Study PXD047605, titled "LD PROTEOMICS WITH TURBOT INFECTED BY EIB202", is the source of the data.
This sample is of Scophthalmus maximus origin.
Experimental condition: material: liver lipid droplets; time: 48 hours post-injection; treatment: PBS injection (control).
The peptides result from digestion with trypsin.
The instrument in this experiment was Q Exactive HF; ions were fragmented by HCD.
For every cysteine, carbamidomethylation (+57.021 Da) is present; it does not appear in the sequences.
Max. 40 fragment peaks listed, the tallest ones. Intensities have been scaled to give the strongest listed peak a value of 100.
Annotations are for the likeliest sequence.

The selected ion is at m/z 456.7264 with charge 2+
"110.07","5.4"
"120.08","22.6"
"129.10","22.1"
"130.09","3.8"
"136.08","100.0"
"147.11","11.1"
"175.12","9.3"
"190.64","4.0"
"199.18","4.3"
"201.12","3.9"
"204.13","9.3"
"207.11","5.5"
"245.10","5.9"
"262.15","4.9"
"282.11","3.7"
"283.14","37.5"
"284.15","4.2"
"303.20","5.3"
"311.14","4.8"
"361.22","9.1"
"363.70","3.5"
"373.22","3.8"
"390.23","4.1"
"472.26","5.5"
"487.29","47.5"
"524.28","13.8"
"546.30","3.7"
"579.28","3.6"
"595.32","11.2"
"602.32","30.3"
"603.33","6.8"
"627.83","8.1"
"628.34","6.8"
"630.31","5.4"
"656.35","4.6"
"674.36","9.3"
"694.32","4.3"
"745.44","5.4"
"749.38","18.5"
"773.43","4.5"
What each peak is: 147.11: y1+ | 204.13: y2+ | 303.20: y3+ | 390.23: y4+ | 487.29: y5+ | 602.32: y6+ | 749.38: y7+ | 311.14: b2+ | 129.10: y1-H2O+ | 130.09: y1-NH3+ | 283.14: a2+ | 120.08: imm. F | 136.08: imm. Y
Best hit: YFDPSVGK [99%]
Chemical formula: C43H61N9O13; Explained intensity: 66%; Bonds covered: 7 of 7; Residues the ladder does not order: none